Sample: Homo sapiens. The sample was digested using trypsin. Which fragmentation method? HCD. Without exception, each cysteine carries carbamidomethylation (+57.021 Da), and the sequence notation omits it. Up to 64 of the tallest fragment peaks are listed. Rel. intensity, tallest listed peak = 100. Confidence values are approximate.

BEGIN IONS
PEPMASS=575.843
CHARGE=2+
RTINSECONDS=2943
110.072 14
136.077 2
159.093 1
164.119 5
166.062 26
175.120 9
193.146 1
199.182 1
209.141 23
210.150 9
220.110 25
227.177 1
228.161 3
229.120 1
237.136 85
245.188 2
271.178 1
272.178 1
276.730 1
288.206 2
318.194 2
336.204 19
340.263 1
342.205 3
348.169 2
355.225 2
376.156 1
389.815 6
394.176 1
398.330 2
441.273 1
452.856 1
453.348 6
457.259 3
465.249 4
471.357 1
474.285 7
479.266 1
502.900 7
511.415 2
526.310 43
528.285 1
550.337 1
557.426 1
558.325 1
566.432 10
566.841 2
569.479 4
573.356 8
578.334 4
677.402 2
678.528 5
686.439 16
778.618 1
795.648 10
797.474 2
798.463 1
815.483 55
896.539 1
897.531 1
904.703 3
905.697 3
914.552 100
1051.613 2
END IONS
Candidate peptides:
- VHVELVWIR - near certain
Formula: C55H87N15O12
Share of listed intensity explained: 74%
Cleavages seen: 8 of 8
Order not shown by the fragments: none
Fragment assignments:
H immonium: 110.072
W immonium: 159.093
y1: 175.120
a2: 209.141
int(VE): 229.120
b2: 237.136
y2-NH3: 271.178
y2: 288.206
b3-H2O: 318.194
b3: 336.204
int(VEL): 342.205
int(VELV): 441.273
y3-NH3: 457.259
b4: 465.249
y3: 474.285
int(HVEL): 479.266
y8²⁺: 526.310
int(ELVW): 528.285
a5: 550.337
p-H2O²⁺: 566.841
y4: 573.356
b5: 578.334
b6: 677.402
y5: 686.439
y6-H2O: 797.474
y6-NH3: 798.463
y6: 815.483
y7-H2O: 896.539
y7-NH3: 897.531
y7: 914.552
y8: 1051.613